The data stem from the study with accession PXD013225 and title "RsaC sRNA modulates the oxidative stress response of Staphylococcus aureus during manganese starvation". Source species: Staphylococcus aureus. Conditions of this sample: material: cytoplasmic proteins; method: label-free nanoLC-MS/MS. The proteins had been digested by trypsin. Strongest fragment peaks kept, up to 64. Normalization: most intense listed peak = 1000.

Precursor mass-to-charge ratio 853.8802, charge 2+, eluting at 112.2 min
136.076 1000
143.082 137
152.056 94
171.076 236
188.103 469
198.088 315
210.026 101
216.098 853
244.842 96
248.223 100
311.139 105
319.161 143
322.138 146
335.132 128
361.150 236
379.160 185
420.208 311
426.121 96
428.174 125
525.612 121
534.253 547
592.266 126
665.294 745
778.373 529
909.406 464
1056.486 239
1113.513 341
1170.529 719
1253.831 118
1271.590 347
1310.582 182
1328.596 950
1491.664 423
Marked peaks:
136.076: immonium Y
188.103: a2
198.088: b2-18
216.098: b2
319.161: y3
322.138: internal TYG
361.150: b3-18
379.160: b3
420.208: y4
534.253: y5
665.294: y6
778.373: y7
909.406: y8
1056.486: y9
1113.513: y10
1170.529: y11
1271.590: y12
1310.582: y13-18
1328.596: y13
1491.664: y14
Peptide: NTYGTGGFMLMNTGDK [0.99]
Modified residues: none
Formula: C72H111N19O25S2
Calculated mass: 1705.7440 Da
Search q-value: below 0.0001
Protein match: Glycerol kinase (glpK, P63741)
Protein's organism: Staphylococcus aureus
Measured neutral mass: 1705.746 Da
Order not fixed by the main ion series: N1-T2, G14-K16